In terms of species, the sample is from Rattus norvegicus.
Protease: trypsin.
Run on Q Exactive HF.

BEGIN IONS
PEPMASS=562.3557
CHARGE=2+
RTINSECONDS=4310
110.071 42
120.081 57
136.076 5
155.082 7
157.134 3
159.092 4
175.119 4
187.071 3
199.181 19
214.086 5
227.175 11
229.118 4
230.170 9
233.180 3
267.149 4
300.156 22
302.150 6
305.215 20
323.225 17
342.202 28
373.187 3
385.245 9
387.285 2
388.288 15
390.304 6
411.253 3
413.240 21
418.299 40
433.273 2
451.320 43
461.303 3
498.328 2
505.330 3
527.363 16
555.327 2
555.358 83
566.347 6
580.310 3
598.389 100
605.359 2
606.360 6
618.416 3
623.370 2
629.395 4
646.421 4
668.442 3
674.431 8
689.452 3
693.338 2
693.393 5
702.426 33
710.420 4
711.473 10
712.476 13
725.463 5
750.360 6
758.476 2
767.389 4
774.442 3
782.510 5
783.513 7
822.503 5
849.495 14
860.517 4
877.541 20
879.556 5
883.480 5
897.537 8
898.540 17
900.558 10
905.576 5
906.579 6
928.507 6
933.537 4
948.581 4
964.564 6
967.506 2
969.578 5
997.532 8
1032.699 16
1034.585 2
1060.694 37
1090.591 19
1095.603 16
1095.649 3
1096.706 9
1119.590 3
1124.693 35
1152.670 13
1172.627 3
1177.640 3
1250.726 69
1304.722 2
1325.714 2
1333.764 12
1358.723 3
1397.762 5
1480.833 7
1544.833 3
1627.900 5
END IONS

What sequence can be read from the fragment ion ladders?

The precursor, m/z 562.3557 with charge state 2+, has neutral mass 1122.697 Da.

Reading the y ions from the C-terminus, with water plus a proton (19.018) as the start:
y1 451.320: +432.302 = K(+304.21)
y2 598.389: +147.069 = F
y3 711.473: +113.084 = L/I
y4 782.510: +71.037 = A
y5 897.537: +115.027 = D
From the final y ion to the full peptide (MH+): 226.17 = maybe L/I + L/I

b series, read from the N-terminus, beginning at a proton (1.007):
b2 227.175: +226.168 = maybe L/I + L/I
b3 342.202: +115.027 = D
b4 413.240: +71.038 = A
From the end of the b ladder to the whole peptide (MH+, less water): 692.45 = residues left unassigned

Reading, N- to C-terminus: (226.168 Da)DALFK(+304.21) (unresolved stretches are given as masses). Any L could be I.

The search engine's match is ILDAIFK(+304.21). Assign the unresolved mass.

IL weighs 226.168, for the gap of 226.168.
Total: 1122.697 Da calculated, 1122.697 Da from the precursor.

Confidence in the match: 0.95
Identified fragments:
| m/z | ion |
|---|---|
| 120.081 | imm F |
| 199.181 | a2 |
| 227.175 | b2 |
| 300.156 | internal LDA |
| 305.215 | whole tag |
| 342.202 | b3 |
| 385.245 | a4 |
| 413.240 | b4 |
| 451.320 | y1 |
| 598.389 | y2 |
| 711.473 | y3 |
| 782.510 | y4 |
| 897.537 | y5 |